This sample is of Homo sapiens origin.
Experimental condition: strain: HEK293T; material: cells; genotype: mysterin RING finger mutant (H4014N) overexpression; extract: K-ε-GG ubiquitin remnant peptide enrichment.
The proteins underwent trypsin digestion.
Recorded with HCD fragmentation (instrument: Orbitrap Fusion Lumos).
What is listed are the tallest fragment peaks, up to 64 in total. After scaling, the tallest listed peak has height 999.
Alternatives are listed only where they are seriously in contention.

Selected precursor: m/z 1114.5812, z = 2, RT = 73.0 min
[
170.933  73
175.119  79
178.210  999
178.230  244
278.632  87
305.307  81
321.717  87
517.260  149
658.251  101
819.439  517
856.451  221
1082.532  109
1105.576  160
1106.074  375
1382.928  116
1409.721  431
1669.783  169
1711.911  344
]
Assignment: VTC[Carbamidomethyl]RPPK[GG]EVIDMELSALR, probability 0.90
Modified residues: carbamidomethylation on C3 and a diglycine remnant of ubiquitin on K7 | Elemental formula: C94H162N28O30S2 | Precursor mass error: +1.1 ppm | Intensity explained: 59% | Bond coverage: 5 of 17 | Source protein: E3 ubiquitin-protein ligase RNF213 (RNF213, Q63HN8) | Taxon: Homo sapiens | Observed mass: 2227.148 Da | Residues whose order the peaks leave open: V1-R4, P5-E8, V9-D11, M12-E13, L14-L17
Ion assignments: 175.119 y1, 517.260 b4, 819.439 y7, 856.451 y14^2, 1082.532 b8, 1105.576 parent-18^2, 1106.074 parent-17^2, 1409.721 b11, 1669.783 b13, 1711.911 y14